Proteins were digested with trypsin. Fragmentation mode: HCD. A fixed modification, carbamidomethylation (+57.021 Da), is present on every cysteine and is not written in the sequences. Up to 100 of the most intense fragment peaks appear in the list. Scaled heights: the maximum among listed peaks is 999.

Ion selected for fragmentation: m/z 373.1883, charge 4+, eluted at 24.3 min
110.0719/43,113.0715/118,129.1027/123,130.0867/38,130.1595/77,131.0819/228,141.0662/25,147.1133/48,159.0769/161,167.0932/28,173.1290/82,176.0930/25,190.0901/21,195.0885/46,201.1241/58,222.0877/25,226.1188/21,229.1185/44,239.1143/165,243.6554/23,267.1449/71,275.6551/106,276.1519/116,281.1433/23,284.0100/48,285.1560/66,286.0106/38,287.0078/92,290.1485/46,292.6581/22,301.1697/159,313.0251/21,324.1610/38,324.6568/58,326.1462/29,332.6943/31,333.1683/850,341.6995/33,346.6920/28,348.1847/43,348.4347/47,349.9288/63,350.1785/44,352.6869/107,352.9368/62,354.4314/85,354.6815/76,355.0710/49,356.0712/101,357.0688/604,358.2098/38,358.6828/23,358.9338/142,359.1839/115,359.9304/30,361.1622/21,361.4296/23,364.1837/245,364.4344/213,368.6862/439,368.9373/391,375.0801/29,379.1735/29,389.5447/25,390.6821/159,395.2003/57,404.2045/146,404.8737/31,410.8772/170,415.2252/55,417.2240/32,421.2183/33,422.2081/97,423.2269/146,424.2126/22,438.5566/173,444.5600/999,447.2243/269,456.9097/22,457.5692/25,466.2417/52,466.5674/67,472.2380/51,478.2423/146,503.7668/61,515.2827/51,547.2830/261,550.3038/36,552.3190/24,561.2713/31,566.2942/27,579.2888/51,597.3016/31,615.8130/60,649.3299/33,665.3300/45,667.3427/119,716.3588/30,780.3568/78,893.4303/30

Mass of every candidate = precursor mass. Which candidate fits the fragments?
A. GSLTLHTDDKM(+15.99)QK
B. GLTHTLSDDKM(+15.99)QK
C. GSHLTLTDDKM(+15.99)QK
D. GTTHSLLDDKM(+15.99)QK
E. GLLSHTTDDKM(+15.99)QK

Option D. The counts of b and y ions that match are 9 for A, 9 for B, 10 for C, 17 for D and 9 for E.

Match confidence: 0.99
Peak annotations: 110.07 [imm. H] | 129.10 [y1-H2O] | 130.09 [y1-NH3] | 131.08 [a2] | 141.07 [b2-H2O] | 147.11 [y1] | 159.08 [b2] | 173.13 [internal SL-CO] | 190.09 [b4-H2O²⁺] | 201.12 [internal SL] | 229.12 [internal LD] | 239.11 [internal TH] | 243.66 [y4-CH4SO²⁺] | 267.14 [y4-NH3²⁺] | 275.66 [y4²⁺] | 290.15 [b6-H2O²⁺] | 301.17 [y5-CH4SO²⁺] | 324.16 [y5-H2O²⁺] | 324.66 [y5-NH3²⁺] | 326.15 [internal THS] | 333.17 [y5²⁺] | 346.69 [b7-H2O²⁺] | 358.21 [y3-CH4SO] | 358.68 [y6-CH4SO²⁺] | 358.93 [y12⁴⁺] | 359.18 [y12⁴⁺ 13C] | 368.69 [precursor-H2O⁴⁺] | 368.94 [precursor-H2O⁴⁺ 13C] | 379.17 [b4-H2O] | 390.68 [y6²⁺] | 404.20 [b8-H2O²⁺] | 410.88 [y10³⁺] | 415.23 [y7-CH4SO²⁺] | 422.21 [y3] | 444.56 [y11³⁺] | 447.22 [y7²⁺] | 472.24 [internal LDDK] | 478.24 [y12³⁺] | 503.77 [y8²⁺] | 515.28 [y9-CH4SO²⁺] | 547.28 [y9²⁺] | 550.30 [y4] | 579.29 [b6-H2O] | 597.30 [b6] | 615.81 [y10²⁺] | 665.33 [y5] | 716.36 [y6-CH4SO] | 780.36 [y6]